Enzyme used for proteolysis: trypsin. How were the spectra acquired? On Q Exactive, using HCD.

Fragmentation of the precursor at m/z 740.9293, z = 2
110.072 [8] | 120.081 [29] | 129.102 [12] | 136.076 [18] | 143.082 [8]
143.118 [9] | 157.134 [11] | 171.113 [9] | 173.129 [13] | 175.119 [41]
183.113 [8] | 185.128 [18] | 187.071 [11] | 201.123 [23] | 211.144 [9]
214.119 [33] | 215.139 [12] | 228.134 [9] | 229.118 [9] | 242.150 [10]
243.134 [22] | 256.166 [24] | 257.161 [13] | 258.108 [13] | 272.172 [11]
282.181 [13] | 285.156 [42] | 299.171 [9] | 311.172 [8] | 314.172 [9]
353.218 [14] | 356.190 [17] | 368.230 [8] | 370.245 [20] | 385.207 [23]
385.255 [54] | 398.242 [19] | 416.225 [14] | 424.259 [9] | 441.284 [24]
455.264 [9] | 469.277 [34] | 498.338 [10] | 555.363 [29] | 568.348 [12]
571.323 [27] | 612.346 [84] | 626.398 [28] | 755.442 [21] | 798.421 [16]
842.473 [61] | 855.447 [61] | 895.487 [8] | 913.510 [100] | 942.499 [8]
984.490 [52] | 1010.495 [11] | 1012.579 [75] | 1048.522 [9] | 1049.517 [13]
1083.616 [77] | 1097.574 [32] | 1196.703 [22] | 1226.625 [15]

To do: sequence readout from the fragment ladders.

The precursor has m/z 740.9293 and charge 2+, which gives a neutral mass of 1479.844 Da.

Start at 19.018 (water plus a proton) and follow the y series from the C-terminus:
y1 175.119: +156.101 = R
y3 385.255: +210.136 = a gap consistent with L/I + P
y4 498.338: +113.083 = L/I
y5 555.363: +57.025 = G
y6 626.398: +71.035 = A
y7 755.442: +129.044 = E
y8 842.473: +87.031 = S
y9 913.510: +71.037 = A
y10 1012.579: +99.069 = V
y11 1083.616: +71.037 = A
y12 1196.703: +113.087 = L/I
Gap between the last y ion and the whole peptide (MH+): 284.15 = a gap consistent with Q + R

The b-ion series, read from the N-terminus, with a start of 1.007 (one proton):
b(n) 214.119: +213.112 = a gap consistent with G + R, or N + V
b(n) 285.156: +71.037 = A
b(n) 398.242: +113.086 = L/I
b(n) 469.277: +71.035 = A
b(n) 568.348: +99.071 = V

Result: [213.112 Da]ALAVASEAGL[210.136 Da]R, incomplete where a mass is shown. L = Leu or Ile.

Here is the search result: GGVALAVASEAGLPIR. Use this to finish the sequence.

GGV weighs 213.111, for the gap of 213.112.
PI weighs 210.137, for the gap of 210.136.
Peptide mass: 1479.841 Da (calculated).

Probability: 99%
Peak identities: {"int VA-CO": 143.118, "int AL-CO": 157.134, "int VA": 171.113, "y1": 175.119, "int AL": 185.128, "int LP": 211.144, "b3": 214.119, "int GVA": 228.134, "int AVA": 242.150, "int ALA": 256.166, "a4": 257.161, "int EAG": 258.108, "b4": 285.156, "y3-NH3": 368.230, "a5": 370.245, "y3": 385.255, "b5": 398.242, "a6": 441.284, "b6": 469.277, "y4": 498.338, "y5": 555.363, "b7": 568.348, "y6": 626.398, "y7": 755.442, "y8": 842.473, "y9": 913.510, "y10": 1012.579, "y11": 1083.616, "y12": 1196.703}